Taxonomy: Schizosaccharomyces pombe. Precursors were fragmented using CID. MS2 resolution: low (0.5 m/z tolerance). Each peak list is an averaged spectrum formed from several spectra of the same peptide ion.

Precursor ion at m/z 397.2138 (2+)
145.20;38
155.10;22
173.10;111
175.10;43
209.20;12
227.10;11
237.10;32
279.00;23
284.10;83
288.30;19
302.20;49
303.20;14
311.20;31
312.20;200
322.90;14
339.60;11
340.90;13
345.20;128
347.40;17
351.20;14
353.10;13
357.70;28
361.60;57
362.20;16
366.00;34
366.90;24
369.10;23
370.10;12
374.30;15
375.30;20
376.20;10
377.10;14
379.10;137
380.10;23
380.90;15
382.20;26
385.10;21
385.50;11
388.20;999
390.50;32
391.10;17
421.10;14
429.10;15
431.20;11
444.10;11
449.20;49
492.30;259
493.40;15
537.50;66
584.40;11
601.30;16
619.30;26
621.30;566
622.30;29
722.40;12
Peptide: ATEFGIR
Probability: 0.99
Lower-ranked matches: -
Calculated mass: 792.4130 Da | Matched intensity: 69% | Backbone bonds with an ion: 4 of 6 | Species: Schizosaccharomyces pombe | Stretches of unproven order: A1-T2, G5-I6
Peak labels:
- 145.20: a2
- 155.10: b2-H2O
- 173.10: b2
- 175.10: y1
- 284.10: b3-H2O
- 302.20: b3
- 311.20: y5++
- 345.20: y3
- 388.20: prec-H2O++
- 449.20: b4
- 492.30: y4
- 493.40: y4 M+1
- 619.30: b6
- 621.30: y5
- 622.30: y5 M+1